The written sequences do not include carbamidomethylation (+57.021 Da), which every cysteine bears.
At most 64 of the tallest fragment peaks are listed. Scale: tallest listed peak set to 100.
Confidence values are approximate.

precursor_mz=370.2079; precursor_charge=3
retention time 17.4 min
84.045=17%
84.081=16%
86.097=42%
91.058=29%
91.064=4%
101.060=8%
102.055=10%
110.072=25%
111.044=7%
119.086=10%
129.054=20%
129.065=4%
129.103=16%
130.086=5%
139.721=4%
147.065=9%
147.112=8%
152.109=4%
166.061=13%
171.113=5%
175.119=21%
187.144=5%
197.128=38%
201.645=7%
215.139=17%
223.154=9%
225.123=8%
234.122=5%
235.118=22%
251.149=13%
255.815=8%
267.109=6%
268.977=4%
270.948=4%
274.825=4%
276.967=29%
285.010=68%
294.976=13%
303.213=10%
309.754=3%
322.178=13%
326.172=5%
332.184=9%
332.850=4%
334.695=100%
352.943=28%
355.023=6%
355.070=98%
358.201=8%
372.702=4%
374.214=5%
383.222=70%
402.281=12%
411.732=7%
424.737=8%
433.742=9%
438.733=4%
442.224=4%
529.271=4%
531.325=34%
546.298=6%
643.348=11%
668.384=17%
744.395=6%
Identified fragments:
84.045  Imm-E-H2O
84.081  Imm-K-NH3
86.097  Imm-L/I
102.055  a1
110.072  Imm-H
152.109  y2 2+
175.119  y1
201.645  y3 2+
215.139  a2
225.123  b2-H2O
255.815  y6 3+
303.213  y2
326.172  b3-H2O
334.695  y5 2+
374.214  y6-H2O 2+
383.222  y6 2+
402.281  y3
424.737  y7-H2O 2+
433.742  y7 2+
531.325  y4
668.384  y5
Proposed sequence: ELTPHEVKR 0.99
PTMs: none
Formula: C48H81N15O15
Precursor error: -1.6 ppm
Explained intensity: 43%
Bonds covered: 7 of 8
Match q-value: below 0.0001
Taxon: Bacillus atrophaeus
Order taken from the database: E1-L2

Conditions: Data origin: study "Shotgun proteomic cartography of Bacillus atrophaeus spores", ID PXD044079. Organism: Bacillus atrophaeus ATCC 9372. Sample conditions: strain: ATCC 9372; material: spores; extract: SDS-PAGE single band, trypsin digest. Digestion of the proteins employed trypsin. Spectrometer: Q Exactive HF.